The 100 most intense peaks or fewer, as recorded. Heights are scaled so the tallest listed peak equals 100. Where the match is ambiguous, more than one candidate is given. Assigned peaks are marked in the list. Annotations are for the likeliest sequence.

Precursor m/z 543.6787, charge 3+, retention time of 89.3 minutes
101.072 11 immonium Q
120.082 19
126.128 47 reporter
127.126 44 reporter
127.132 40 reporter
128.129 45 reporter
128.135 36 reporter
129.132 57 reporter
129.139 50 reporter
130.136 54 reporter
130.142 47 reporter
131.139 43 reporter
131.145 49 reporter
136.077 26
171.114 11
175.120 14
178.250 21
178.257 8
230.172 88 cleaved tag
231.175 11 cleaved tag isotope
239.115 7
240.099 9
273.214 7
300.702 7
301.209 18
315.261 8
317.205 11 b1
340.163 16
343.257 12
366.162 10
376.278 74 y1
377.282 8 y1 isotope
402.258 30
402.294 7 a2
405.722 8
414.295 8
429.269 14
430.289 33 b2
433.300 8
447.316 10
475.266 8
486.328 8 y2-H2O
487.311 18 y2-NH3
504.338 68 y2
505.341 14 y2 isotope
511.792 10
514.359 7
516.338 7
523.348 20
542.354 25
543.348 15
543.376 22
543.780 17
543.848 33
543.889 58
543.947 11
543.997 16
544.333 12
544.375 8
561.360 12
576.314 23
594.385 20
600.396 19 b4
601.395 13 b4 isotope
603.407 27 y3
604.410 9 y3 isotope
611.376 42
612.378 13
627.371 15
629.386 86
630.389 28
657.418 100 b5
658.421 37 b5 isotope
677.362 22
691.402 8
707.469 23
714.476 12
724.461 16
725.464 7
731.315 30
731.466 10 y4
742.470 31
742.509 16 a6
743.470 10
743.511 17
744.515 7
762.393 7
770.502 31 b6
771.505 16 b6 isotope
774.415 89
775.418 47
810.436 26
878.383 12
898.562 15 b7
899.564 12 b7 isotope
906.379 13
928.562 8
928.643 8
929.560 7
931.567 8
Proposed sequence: [TMT6plex]-SLIGGLQQVQK[TMT6plex] (confidence 99%)
Modified residues: a TMT 6/10/11-plex tag on the N-terminus and a TMT 6/10/11-plex tag on K11
Calculated monoisotopic mass: 1628.0027 Da
Share of listed intensity explained: 50%
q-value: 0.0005
Species: Desulfitobacterium hafniense
Stretches of unproven order: I3-G4

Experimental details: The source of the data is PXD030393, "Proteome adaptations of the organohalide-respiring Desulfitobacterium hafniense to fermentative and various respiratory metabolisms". The analysed material came from Desulfitobacterium hafniense DCB-2. Sample details: strain: DCB-2; material: cells; extract: OFF-Gel peptide fraction; fraction: 12. The digesting enzyme was trypsin. Measured on Orbitrap Fusion Lumos (HCD).